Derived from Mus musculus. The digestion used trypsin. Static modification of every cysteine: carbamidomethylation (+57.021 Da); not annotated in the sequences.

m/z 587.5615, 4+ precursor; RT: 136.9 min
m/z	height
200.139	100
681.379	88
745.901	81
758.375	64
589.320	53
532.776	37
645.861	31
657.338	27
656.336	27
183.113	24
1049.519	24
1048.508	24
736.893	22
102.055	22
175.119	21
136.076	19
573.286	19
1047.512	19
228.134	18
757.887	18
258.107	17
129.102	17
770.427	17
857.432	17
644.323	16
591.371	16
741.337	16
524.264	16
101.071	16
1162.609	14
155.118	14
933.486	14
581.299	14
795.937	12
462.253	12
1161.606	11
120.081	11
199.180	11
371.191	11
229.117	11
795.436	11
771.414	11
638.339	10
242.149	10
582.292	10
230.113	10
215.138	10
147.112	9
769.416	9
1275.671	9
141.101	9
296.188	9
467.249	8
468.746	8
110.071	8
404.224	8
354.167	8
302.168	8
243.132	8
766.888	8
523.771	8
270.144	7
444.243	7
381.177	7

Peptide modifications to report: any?
None to report.

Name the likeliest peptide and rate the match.
KSDLEANVEALIQETDFLRR
Chance of being right: 99%

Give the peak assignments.
* 101.071 = imm. Q
* 102.055 = imm. E
* 120.081 = imm. F
* 175.119 = y1
* 215.138 = internal LE-CO
* 229.117 = internal DL
* 230.113 = internal QE-CO
* 242.149 = internal IQ
* 243.132 = internal LE
* 258.107 = internal QE
* 296.188 = y4++
* 371.191 = internal IQE
* 404.224 = y6++
* 444.243 = b4
* 468.746 = y7++
* 523.771 = y8-H2O++
* 524.264 = y8-NH3++
* 532.776 = y8++
* 573.286 = b5
* 589.320 = y9++
* 591.371 = y4
* 644.323 = b6
* 645.861 = y10++
* 681.379 = y11++
* 736.893 = y12-H2O++
* 741.337 = b7-NH3
* 745.901 = y12++
* 758.375 = b7
* 795.436 = y13++
* 795.937 = y13++ iso1
* 857.432 = b8
* 1047.512 = y8-NH3
* 1048.508 = y8-NH3 iso1
* 1049.519 = y8-NH3 iso2